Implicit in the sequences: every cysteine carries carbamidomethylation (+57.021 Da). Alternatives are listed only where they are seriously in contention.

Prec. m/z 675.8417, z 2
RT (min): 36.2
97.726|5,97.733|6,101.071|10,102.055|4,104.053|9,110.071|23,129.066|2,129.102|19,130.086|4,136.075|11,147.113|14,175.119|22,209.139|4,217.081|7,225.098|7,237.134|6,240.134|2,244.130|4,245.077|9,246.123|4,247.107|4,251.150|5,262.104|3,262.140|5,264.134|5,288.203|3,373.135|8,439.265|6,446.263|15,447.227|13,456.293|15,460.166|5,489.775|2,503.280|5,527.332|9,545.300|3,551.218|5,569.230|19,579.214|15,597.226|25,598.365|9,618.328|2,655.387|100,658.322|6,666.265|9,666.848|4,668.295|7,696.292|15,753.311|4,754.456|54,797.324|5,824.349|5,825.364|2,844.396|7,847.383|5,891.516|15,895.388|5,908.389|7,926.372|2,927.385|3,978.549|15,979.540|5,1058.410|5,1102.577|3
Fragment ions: 655.387 = y7, 754.456 = y8, 597.226 = b5, 110.071 = imm. H, 175.119 = y1, 569.230 = a5, 446.263 = y9^2, 579.214 = b5-H2O, 978.549 = y10, 891.516 = y9, 696.292 = b6, 456.293 = y4, 101.071 = imm. Q, 527.332 = y5, 598.365 = y6, 245.077 = b2, 373.135 = b3, 217.081 = a2, 668.295 = a6, 225.098 = int. SH, 439.265 = y4-NH3, 237.134 = int. HV, 460.166 = b4, 895.388 = b9, 824.349 = b8, 753.311 = b7, 102.055 = imm. E, 209.139 = int. HV-CO, 288.203 = y2, 489.775 = y10^2, 618.328 = y12^2, 129.066 = int. GA, 240.134 = int. AAP
Top hit: DEQSHVGAAPALR
Chance of being right: 99%
Precursor error: +0.1 ppm
Backbone bonds with an ion: 11 of 12
Organism: Mus musculus
Observed mass: 1349.669 Da

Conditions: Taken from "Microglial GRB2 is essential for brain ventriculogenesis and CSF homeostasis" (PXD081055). Organism: Mus musculus. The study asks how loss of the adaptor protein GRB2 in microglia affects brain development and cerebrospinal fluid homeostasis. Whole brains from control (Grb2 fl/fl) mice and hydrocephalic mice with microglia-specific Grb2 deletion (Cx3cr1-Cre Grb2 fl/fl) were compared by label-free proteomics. Sample details: material: whole brain; genotype: wild type (Grb2 fl/fl control). The digesting enzyme was trypsin. Which instrument and fragmentation? Q Exactive Plus and HCD.